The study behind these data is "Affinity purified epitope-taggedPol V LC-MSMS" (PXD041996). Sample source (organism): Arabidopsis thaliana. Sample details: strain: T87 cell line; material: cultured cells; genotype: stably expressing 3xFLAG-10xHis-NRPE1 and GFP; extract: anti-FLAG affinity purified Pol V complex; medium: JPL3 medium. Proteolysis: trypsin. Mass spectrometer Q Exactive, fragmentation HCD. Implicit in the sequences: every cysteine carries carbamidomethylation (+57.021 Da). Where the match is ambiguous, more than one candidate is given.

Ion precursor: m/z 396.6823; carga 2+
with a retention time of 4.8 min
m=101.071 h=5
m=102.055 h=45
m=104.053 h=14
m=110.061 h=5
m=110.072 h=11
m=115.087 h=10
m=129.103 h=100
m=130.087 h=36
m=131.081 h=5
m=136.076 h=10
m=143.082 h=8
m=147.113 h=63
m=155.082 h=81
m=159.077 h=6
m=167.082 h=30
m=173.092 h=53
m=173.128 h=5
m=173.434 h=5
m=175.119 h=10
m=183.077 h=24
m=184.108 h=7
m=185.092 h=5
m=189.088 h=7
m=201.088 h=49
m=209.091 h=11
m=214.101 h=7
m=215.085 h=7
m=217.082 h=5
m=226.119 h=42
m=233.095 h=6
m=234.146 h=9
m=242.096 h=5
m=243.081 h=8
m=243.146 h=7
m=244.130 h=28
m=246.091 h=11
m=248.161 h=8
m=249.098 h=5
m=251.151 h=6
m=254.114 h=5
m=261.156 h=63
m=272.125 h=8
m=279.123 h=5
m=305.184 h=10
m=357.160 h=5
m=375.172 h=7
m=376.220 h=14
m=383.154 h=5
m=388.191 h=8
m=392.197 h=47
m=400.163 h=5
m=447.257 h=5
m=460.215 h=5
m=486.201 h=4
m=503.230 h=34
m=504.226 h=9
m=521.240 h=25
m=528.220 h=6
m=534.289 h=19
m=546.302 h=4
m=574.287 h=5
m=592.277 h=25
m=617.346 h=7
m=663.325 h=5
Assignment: EAAEMNK, 0.99
Chemical formula: C31H53N9O13S | Precursor error: +2.1 ppm | Matched intensity: 61% | Bond coverage: 5 of 6 | Stretches of unproven order: E1-A2
Peak assignments: 147.113 -> y1 +K | 261.156 -> y2 +N | 392.197 -> y3 +M | 521.240 -> y4 +E | 592.277 -> y5 +A | 201.088 -> b2 +EA | 272.125 -> b3 +A | 129.103 -> y1-H2O | 130.087 -> y1-NH3 | 243.146 -> y2-H2O | 375.172 -> y3-NH3 | 503.230 -> y4-H2O | 183.077 -> b2-H2O | 254.114 -> b3-H2O | 383.154 -> b4-H2O | 102.055 -> a1 | 173.092 -> a2 | 244.130 -> a3 | 115.087 -> internal-AA-CO | 143.082 -> internal-AA | 246.091 -> internal-MN | 104.053 -> imm. M